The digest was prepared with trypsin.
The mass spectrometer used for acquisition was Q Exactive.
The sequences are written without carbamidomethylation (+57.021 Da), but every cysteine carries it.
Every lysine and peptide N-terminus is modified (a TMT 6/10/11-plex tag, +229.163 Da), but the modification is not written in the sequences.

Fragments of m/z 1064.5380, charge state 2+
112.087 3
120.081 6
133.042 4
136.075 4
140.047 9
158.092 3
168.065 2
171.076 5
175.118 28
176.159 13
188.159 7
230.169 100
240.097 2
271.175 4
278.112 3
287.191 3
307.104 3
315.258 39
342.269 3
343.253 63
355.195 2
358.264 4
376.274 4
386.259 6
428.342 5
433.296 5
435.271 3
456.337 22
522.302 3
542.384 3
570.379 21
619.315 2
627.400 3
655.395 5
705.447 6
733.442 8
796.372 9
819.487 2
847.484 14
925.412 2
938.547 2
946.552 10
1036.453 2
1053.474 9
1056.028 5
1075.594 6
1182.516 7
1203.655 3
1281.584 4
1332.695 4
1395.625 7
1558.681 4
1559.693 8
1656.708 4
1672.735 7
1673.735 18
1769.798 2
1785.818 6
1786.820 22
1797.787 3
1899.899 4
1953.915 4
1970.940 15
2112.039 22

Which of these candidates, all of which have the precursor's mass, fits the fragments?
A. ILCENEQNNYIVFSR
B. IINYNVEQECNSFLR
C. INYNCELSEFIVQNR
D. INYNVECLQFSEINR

The answer is IINYNVEQECNSFLR, option B.

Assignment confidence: 99%
Fragment assignments:
112.087: imm(R-NH3)
120.081: imm(F)
133.042: imm(C(cam))
136.075: imm(Y)
158.092: y1-NH3+
175.118: y1+
230.169: tag ion
271.175: y2-NH3+
278.112: int NY
315.258: a1+
343.253: b1+
428.342: a2+
435.271: y3+
456.337: b2+
522.302: y4+
542.384: a3+
570.379: b3+
619.315: y5-NH3+
705.447: a4+
733.442: b4+
796.372: y6+
819.487: a5+
847.484: b5+
925.412: y7+
946.552: b6+
1036.453: y8-NH3+
1053.474: y8+
1056.028: parent-NH3++
1075.594: b7+
1182.516: y9+
1203.655: b8+
1281.584: y10+
1332.695: b9+
1395.625: y11+
1558.681: y12+
1672.735: y13+
1785.818: y14+